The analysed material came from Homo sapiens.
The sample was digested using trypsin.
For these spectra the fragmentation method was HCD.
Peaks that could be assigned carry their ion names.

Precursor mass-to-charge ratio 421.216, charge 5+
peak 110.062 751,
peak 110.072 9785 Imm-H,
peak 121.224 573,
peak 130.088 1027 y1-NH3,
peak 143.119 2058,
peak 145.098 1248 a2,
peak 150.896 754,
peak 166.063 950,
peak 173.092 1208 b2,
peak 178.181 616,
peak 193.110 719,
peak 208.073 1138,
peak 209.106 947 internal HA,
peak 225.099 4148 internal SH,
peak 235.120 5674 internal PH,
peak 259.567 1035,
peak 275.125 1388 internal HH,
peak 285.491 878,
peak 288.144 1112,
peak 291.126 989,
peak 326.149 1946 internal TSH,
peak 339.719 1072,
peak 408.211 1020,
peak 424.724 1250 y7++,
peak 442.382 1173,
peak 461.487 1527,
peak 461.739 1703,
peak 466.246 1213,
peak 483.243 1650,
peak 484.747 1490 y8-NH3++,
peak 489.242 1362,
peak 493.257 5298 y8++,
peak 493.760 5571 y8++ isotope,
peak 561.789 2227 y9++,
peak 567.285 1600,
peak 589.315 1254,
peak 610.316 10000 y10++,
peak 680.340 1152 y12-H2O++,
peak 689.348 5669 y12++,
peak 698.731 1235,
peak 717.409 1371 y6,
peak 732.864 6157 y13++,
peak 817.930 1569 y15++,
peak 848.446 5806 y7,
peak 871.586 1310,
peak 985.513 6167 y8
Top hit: ATSHAGLSSAPHHMAQRSQK [0.90]
Bond coverage: 9 of 19; Protein: Ankyrin repeat domain-containing protein 55 (ANKRD55, Q3KP44); Observed mass: 2101.044 Da; Stretches of unproven order: A1-T2, S3-A5, G6-L7, S9-A10, A15-K20